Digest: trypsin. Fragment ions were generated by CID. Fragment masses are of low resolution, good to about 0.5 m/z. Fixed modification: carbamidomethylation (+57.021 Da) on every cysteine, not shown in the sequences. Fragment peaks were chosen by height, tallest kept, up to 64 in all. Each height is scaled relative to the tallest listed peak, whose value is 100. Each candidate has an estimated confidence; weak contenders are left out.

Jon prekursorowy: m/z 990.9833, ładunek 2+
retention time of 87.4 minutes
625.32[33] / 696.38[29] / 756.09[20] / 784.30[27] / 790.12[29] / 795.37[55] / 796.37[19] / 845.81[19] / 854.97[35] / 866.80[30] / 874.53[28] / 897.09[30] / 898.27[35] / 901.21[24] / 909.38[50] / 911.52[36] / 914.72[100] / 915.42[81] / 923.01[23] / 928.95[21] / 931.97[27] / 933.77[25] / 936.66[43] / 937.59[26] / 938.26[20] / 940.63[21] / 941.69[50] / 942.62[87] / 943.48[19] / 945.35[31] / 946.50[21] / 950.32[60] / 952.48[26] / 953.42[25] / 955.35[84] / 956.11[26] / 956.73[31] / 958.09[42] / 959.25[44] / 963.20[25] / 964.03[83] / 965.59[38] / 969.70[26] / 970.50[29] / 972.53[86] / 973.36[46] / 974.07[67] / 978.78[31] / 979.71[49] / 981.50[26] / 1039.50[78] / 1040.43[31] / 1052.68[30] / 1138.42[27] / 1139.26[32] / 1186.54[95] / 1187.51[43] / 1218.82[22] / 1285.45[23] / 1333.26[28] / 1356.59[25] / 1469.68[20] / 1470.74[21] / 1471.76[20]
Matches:
1) DPLWLAVFPEGTDYTEK (0.99)
Mods: none
Error: +0.2 ppm
Matched intensity: 24%
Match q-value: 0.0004
Peak annotations: b5 = 625.32 | b6 = 696.38 | b7 = 795.37 | b7 isotope = 796.37 | y16++ = 933.77 | b8 or y8 = 942.62 | y9 = 1039.50 | y9 isotope = 1040.43 | y10 = 1186.54 | y10 isotope = 1187.51 | y11 = 1285.45 | y12 = 1356.59 | y13 = 1469.68 | y13 isotope = 1470.74